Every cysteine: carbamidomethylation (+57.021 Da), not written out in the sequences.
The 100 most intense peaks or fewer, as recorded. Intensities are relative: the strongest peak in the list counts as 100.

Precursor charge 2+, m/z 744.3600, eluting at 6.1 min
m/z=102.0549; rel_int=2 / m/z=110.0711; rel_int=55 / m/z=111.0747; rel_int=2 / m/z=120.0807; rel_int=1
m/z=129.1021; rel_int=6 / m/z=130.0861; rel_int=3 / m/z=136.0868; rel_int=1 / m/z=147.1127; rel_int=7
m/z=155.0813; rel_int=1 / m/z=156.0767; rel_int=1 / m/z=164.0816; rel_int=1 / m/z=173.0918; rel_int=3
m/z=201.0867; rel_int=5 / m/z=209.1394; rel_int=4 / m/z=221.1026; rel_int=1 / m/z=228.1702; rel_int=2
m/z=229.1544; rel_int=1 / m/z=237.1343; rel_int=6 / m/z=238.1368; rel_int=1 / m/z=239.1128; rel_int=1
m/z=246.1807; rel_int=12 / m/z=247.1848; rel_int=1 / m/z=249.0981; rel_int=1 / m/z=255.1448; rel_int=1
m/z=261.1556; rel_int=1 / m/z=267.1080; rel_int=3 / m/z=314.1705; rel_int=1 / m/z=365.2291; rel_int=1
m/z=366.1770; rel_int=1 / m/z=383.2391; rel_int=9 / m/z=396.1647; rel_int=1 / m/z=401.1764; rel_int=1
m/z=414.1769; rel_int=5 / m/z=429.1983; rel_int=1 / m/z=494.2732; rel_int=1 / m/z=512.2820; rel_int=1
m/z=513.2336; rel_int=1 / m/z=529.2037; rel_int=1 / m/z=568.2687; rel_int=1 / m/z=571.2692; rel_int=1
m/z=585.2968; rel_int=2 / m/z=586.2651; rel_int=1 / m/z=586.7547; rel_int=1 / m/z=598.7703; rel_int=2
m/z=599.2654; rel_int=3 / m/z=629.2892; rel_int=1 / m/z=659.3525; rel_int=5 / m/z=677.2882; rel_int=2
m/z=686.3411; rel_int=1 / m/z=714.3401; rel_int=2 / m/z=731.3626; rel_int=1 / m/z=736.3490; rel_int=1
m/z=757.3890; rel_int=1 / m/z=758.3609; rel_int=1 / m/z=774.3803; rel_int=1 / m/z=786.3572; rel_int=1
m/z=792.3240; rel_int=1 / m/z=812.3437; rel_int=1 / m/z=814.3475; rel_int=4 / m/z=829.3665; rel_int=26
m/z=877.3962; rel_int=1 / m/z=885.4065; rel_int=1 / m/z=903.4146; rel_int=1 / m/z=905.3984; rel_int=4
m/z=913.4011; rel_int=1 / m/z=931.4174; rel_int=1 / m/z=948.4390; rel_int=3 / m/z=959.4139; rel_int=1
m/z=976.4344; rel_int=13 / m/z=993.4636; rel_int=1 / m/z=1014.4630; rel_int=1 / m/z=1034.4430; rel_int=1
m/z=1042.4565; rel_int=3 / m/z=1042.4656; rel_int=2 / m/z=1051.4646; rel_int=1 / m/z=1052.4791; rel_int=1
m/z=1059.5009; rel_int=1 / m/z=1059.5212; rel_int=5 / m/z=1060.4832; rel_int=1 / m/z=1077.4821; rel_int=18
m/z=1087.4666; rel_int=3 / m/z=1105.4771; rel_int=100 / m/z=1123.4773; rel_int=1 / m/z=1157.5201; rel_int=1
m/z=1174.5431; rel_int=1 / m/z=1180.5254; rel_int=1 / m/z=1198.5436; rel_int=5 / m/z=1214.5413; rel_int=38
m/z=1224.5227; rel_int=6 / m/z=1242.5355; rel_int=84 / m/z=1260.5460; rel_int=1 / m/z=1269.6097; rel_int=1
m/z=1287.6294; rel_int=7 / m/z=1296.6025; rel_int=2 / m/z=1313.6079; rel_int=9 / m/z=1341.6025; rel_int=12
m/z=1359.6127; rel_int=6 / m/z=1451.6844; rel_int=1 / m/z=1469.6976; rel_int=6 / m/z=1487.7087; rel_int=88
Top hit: AELDREDFEHVK (confident)
Mods: none; Monoisotopic mass: 1486.7052 Da; Precursor mass error: +0.2 ppm; Backbone bonds with an ion: 10 of 11; Precursor neutral mass: 1486.705 Da; Order not fixed by the main ion series: A1-E2
Matched peaks: 102.05: E immonium, 110.07: H immonium, 111.07: H immonium iso1, 120.08: F immonium, 129.10: y1-H2O, 130.09: y1-NH3, 147.11: y1, 173.09: a2, 201.09: b2, 209.14: int. HV-CO, 228.17: y2-H2O, 229.15: y2-NH3, 237.13: int. HV, 238.14: int. HV iso1, 239.11: int. EH-CO, 246.18: y2, 247.18: y2 iso1, 249.10: int. EH-H2O, 267.11: int. EH, 314.17: b3, 365.23: y3-H2O, 366.18: int. EHV, 383.24: y3, 396.16: int. FEH-H2O, 401.18: int. DRE, 414.18: int. FEH, 429.20: b4, 494.27: y4-H2O, 512.28: y4, 529.20: int. DFEH, 568.27: b5-NH3, 585.30: b5, 659.35: y5, 686.34: a6, 714.34: b6, 774.38: y6, 812.34: b7-NH3, 829.37: b7, 885.41: y7-H2O, 903.41: y7, 948.44: a8, 959.41: b8-NH3, 976.43: b8, 1059.52: y8, 1077.48: a9, 1087.47: b9-H2O, 1105.48: b9, 1157.52: y9-NH3, 1174.54: y9, 1214.54: a10, 1224.52: b10-H2O, 1242.54: b10, 1269.61: y10-H2O, 1287.63: y10, 1313.61: a11, 1341.60: b11, 1487.71: parent

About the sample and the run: For digestion, trypsin was used. The instrument used was Orbitrap Fusion Lumos.